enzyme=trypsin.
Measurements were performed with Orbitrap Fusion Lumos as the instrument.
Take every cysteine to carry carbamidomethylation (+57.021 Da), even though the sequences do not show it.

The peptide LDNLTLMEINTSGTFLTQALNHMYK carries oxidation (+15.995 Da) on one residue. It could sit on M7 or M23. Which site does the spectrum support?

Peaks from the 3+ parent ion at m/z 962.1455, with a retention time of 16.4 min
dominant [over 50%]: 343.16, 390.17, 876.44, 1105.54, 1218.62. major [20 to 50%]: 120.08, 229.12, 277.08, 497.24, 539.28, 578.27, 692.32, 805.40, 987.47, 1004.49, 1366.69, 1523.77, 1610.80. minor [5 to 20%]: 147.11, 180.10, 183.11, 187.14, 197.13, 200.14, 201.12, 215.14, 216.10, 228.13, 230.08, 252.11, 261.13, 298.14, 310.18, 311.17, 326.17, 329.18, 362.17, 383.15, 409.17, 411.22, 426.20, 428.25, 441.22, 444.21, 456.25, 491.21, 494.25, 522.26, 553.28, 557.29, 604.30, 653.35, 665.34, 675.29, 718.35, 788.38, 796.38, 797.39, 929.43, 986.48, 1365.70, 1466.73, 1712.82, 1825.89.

LDNLTLM(ox)EINTSGTFLTQALNHMYK, with M7 as the site. A fit to y7 at 876.44, y9 at 1105.54 and y10 at 1218.62 is obtained with M7 and not with M23.

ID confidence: near certain
Peak assignments:
- 343.16: b3
- 1105.54: y9
- 1218.62: y10
- 876.44: y7
- 390.17: int. LM(ox)E
- 692.32: y5
- 229.12: b2
- 805.40: y6
- 578.27: y4
- 277.08: int. M(ox)E
- 539.28: b5-H2O
- 1004.49: y8
- 1523.77: y13
- 120.08: F immonium
- 987.47: y8-NH3
- 1610.80: y14
- 215.14: int. LT
- 200.14: int. NL-CO
- 230.08: int. DN
- 1825.89: y16
- 428.25: a4
- 441.22: y3
- 557.29: b5
- 311.17: int. NLT-H2O
- 228.13: int. NL
- 1365.70: y11
- 197.13: int. LT-H2O
- 310.18: y2
- 187.14: int. LT-CO
- 147.11: y1
- 216.10: int. NT
- 261.13: int. LM(ox)
- 362.17: int. TLM(ox)
- 675.29: y5-NH3
- 929.43: b8-NH3
- 788.38: y6-NH3
- 1466.73: y12
- 797.39: y14-NH3^2+
- 456.25: b4
- 653.35: b6-NH3
- 201.12: a2
- 444.21: int. DNLT
- 383.15: int. NHM
- 553.28: y9^2+
- 329.18: int. NLT
- 252.11: int. NH